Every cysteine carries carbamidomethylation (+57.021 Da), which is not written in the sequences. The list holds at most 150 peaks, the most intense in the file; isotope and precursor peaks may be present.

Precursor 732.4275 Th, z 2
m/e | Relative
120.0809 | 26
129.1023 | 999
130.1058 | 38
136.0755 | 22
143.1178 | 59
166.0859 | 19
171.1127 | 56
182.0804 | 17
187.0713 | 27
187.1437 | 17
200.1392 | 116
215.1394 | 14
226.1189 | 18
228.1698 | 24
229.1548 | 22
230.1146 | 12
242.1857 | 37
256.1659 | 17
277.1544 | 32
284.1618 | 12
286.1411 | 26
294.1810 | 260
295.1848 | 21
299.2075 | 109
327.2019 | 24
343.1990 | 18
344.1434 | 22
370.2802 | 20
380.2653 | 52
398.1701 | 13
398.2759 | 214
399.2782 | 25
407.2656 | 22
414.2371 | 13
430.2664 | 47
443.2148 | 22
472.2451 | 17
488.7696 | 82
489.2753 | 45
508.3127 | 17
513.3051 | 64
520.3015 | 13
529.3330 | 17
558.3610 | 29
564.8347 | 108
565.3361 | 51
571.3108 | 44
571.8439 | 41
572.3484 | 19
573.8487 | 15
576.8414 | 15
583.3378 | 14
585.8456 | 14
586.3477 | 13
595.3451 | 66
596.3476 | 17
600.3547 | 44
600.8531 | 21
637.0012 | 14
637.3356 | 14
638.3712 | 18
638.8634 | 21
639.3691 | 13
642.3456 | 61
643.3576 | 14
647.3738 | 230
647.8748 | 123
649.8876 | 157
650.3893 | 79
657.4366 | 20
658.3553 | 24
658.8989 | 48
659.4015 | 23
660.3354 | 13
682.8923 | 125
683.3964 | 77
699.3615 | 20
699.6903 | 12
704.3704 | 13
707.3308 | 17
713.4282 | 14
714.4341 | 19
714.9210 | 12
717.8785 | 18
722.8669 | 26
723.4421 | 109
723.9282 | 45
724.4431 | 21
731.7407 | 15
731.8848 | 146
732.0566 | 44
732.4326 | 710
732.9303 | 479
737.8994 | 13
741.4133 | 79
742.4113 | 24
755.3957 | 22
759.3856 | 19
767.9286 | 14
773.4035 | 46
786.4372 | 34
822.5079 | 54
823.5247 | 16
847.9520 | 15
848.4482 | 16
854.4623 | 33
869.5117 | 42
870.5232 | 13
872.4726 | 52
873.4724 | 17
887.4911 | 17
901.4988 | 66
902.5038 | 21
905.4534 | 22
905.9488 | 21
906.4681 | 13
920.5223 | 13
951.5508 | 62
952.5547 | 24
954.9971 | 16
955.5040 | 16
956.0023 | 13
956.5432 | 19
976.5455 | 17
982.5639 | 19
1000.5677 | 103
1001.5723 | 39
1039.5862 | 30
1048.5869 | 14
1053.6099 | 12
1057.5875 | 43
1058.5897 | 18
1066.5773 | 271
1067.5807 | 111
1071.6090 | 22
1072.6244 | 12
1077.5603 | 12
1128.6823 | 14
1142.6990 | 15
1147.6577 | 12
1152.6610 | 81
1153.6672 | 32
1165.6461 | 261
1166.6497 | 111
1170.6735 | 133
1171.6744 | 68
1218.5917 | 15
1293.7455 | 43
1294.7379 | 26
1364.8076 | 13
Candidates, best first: {"VAKVDEVKSTIKF": "very high"}
Molecular formula: C67H114N16O20 | Calculated monoisotopic mass: 1462.8395 Da | Explained intensity: 47% | Bond coverage: 12 of 12 | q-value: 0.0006 | From protein: Large ribosomal subunit protein uL1 (RPL10A, P62906) | Location: 145-157 | Observed mass: 1462.840 Da
Peak identities: 120.0809 = imm. F, 143.1178 = a2, 166.0859 = y1, 171.1127 = b2, 187.1437 = int(TI-28), 200.1392 = int(AK), 215.1394 = int(TI), 228.1698 = int(KV), 242.1857 = int(IK), 277.1544 = y2-17, 294.1810 = y2, 295.1848 = y2 13C, 299.2075 = b3, 343.1990 = int(KVD), 344.1434 = int(VDE), 370.2802 = a4, 380.2653 = b4-18, 398.2759 = b4, 399.2782 = b4 13C, 407.2656 = y3, 414.2371 = int(AKVD), 430.2664 = int(KSTI), 443.2148 = int(VDEV), 508.3127 = y4, 513.3051 = b5, 585.8456 = b11^2, 586.3477 = b11^2 13C, 595.3451 = y5, 596.3476 = y5 13C, 638.3712 = y11-18^2, 638.8634 = y11-17^2, 639.3691 = y11-17^2 13C, 642.3456 = b6, 647.3738 = y11^2, 647.8748 = y11^2 13C, 649.8876 = b12^2, 650.3893 = b12^2 13C, 682.8923 = y12^2, 683.3964 = y12^2 13C, 723.4421 = y6, 724.4431 = y6 13C, 741.4133 = b7, 742.4113 = b7 13C, 822.5079 = y7, 869.5117 = b8, 951.5508 = y8, 952.5547 = y8 13C, 956.5432 = b9, 1039.5862 = b10-18, 1057.5875 = b10, 1058.5897 = b10 13C, 1066.5773 = y9, 1067.5807 = y9 13C, 1152.6610 = b11-18, 1153.6672 = b11-18 13C, 1165.6461 = y10, 1166.6497 = y10 13C, 1170.6735 = b11, 1171.6744 = b11 13C, 1293.7455 = y11, 1294.7379 = y11 13C

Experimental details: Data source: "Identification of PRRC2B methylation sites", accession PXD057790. This sample is of Homo sapiens origin. Recorded for this sample: strain: HEK 293T; extract: chymotrypsin digest. For digestion, chymotrypsin was used. Run on Q Exactive, fragmented with HCD.